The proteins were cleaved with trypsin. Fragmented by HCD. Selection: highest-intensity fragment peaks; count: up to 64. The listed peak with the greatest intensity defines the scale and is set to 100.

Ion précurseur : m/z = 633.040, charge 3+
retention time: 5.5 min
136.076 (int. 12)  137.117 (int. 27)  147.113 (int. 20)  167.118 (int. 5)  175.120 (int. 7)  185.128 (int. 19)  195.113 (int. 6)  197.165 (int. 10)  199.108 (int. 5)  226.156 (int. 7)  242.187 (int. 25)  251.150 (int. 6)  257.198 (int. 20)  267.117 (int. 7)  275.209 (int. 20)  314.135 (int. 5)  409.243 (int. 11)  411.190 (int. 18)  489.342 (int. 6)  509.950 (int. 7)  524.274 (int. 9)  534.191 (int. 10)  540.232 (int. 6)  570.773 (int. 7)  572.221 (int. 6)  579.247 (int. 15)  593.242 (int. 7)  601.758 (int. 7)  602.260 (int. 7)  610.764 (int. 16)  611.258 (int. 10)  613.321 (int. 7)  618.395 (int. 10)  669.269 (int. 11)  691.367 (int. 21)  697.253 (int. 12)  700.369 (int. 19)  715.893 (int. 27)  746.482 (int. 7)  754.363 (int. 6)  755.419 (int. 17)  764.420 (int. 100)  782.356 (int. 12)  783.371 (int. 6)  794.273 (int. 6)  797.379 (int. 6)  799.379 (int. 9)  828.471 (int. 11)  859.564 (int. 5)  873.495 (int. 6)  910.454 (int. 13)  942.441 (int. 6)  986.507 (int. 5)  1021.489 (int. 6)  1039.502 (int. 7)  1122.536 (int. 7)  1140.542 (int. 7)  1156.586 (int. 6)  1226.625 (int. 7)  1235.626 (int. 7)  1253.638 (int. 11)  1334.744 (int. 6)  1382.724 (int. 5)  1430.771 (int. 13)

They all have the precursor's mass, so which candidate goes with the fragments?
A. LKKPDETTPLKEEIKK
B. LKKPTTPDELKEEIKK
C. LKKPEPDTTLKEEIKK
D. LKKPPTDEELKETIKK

D - LKKPPTDEELKETIKK. Matching b and y ions: 8 for A, 8 for B, 8 for C and 11 for D.

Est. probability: 0.99
Fragment assignments: 147.11 y1; 275.21 y2; 489.34 y4; 746.48 y6; 859.56 y7; 1430.77 y12; 715.89 y12++; 764.42 y13++; 509.95 y13+++; 828.47 y14++; 242.19 b2; 755.42 b13++; 257.20 y2-H2O; 314.14 internal PTD; 411.19 internal PPTD; 540.23 internal PPTDE; 572.22 internal PTDEE